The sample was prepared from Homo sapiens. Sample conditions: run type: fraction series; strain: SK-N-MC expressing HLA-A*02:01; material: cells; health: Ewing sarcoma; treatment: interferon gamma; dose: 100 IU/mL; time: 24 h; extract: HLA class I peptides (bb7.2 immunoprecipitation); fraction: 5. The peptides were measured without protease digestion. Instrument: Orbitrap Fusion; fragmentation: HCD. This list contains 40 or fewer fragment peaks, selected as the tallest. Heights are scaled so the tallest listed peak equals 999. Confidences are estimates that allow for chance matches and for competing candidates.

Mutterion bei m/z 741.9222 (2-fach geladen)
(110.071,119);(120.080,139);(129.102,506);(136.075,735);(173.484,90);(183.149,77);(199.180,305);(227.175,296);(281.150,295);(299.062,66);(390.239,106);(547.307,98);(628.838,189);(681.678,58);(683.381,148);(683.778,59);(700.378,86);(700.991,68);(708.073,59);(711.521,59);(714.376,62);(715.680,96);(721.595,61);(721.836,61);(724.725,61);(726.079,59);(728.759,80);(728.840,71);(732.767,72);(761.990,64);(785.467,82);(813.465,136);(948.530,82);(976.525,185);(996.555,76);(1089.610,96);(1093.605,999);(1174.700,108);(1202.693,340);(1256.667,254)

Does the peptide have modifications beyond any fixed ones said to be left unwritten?
No reportable modification.

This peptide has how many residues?
12 amino acid residues.

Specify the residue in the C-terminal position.
Valine, V.

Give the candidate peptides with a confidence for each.
  LLYPLERGFIYV, near certain, 99%

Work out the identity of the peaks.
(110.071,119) ?;(120.080,139) immonium F;(129.102,506) ?;(136.075,735) immonium Y;(173.484,90) ?;(183.149,77) ?;(199.180,305) a2;(227.175,296) b2;(281.150,295) y2;(299.062,66) ?;(390.239,106) b3;(547.307,98) y9^2;(628.838,189) y10^2;(681.678,58) ?;(683.381,148) b11^2;(683.778,59) ?;(700.378,86) int PLERGF;(700.991,68) ?;(708.073,59) ?;(711.521,59) ?;(714.376,62) ?;(715.680,96) ?;(721.595,61) ?;(721.836,61) ?;(724.725,61) ?;(726.079,59) ?;(728.759,80) ?;(728.840,71) ?;(732.767,72) ?;(761.990,64) ?;(785.467,82) ?;(813.465,136) ?;(948.530,82) ?;(976.525,185) ?;(996.555,76) y8;(1089.610,96) b9;(1093.605,999) y9;(1174.700,108) a10;(1202.693,340) b10;(1256.667,254) y10

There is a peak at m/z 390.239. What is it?
At m/z 390.239 the ion is b3, which denotes the first 3 residues (LLY), charge 1+.